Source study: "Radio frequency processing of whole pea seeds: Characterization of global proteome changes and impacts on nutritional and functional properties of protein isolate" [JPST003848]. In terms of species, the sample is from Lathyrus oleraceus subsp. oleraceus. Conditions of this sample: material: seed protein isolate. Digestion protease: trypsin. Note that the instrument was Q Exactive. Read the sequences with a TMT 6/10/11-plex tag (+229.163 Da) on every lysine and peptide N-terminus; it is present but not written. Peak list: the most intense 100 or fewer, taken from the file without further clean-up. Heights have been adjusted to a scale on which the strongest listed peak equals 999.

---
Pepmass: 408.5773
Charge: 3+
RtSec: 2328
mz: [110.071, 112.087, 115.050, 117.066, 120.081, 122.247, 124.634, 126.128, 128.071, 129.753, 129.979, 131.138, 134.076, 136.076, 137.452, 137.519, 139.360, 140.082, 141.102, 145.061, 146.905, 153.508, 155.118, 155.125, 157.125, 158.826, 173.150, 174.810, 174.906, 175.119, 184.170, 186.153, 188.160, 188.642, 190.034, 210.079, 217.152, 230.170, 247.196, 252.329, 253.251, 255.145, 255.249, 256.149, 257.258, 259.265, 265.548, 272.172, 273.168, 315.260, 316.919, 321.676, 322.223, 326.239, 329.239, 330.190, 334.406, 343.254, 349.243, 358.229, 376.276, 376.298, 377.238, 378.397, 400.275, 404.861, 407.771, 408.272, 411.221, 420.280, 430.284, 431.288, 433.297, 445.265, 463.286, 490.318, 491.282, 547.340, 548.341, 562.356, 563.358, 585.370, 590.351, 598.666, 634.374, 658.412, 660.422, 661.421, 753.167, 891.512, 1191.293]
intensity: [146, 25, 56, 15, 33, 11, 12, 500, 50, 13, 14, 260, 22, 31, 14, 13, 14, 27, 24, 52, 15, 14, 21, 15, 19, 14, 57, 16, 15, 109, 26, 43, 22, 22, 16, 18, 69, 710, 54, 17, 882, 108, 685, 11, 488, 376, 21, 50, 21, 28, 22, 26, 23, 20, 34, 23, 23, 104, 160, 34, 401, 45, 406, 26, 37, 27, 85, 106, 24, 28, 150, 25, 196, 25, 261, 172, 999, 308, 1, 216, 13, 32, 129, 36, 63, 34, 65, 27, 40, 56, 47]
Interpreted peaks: 376.276 y1+ +K | 188.642 y1++ | 433.297 y2+ +G | 217.152 y2++ | 490.318 y3+ +G | 547.340 y4+ +G | 634.374 y5+ +S | 377.238 b1+ +F | 491.282 b2+ +N | 590.351 b3+ +V | 349.243 a1+ | 463.286 a2+ | 562.356 a3+ | 120.081 F immonium | 230.170 cleaved tag | 126.128 reporter ion | 131.138 reporter ion | 548.341 y4+ 13C | 563.358 a3+ 13C
Proposed peptide: FNVSGGGK
Confidence: 99%
Could also be: none found
Chemical formula: C49[13C]8H92N12[15N]2O15 | Calculated monoisotopic mass: 1222.7076 Da | Share of listed intensity explained: 50% | Bonds covered: 7 of 7 | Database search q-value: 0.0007 | Protein match: Obg-like ATPase 1 (KIW84_014590, A0A9D5BN33) | Location: 386-393 | Neutral mass: 1222.710 Da | Order taken from the database: none